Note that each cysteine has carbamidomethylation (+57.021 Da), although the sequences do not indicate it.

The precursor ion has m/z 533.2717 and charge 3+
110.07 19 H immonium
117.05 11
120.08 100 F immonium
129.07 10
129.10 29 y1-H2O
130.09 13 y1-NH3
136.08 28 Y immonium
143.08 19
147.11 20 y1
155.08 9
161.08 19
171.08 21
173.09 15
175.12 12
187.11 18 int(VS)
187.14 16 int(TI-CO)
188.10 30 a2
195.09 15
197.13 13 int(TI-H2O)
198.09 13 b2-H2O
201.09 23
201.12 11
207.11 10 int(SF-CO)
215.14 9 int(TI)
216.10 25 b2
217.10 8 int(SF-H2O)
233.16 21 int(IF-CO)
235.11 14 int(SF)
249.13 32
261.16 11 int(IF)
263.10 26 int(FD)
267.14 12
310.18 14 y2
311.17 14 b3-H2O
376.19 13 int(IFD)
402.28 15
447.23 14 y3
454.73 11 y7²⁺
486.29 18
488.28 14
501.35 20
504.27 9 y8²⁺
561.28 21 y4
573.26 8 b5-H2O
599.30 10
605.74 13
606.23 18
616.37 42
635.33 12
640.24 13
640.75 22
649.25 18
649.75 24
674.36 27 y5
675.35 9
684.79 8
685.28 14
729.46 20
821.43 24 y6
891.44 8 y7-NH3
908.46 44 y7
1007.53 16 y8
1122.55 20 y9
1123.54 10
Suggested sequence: NTIFDVSFLNHYK
Probability: 0.99
Monoisotopic mass: 1596.7936 Da; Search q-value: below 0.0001

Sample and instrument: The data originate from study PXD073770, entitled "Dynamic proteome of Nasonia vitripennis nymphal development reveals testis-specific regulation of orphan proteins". Sample from Nasonia vitripennis. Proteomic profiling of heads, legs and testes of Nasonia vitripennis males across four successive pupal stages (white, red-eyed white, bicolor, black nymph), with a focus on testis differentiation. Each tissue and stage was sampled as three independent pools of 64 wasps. Enzyme used for proteolysis: trypsin. These spectra were measured on Q Exactive HF.